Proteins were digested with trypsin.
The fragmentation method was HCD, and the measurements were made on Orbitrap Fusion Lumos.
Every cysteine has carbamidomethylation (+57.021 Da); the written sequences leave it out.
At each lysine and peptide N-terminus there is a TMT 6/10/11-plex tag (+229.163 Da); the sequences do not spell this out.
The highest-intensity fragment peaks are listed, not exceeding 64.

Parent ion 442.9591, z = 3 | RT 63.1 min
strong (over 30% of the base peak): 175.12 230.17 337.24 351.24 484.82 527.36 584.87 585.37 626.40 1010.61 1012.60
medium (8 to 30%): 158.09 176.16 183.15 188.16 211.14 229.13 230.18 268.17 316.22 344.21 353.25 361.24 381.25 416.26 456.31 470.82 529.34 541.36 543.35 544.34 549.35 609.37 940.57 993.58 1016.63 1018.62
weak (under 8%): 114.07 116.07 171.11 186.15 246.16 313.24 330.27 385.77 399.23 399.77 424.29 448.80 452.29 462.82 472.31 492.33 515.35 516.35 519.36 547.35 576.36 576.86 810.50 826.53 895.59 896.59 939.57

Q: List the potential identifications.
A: NKPLGLAR, 0.99

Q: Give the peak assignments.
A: 175.12 y1; 246.16 y2; 416.26 y4; 529.34 y5; 626.40 y6; 492.33 y7^2; 344.21 b1; 351.24 b2^2; 399.77 b3^2; 456.31 b4^2; 484.82 b5^2; 541.36 b6^2; 158.09 y1-NH3; 229.13 y2-NH3; 399.23 y4-NH3; 609.37 y6-NH3; 316.22 a1; 268.17 internal PLG; 381.25 internal PLGL; 452.29 internal PLGLA; 230.17 cleaved tag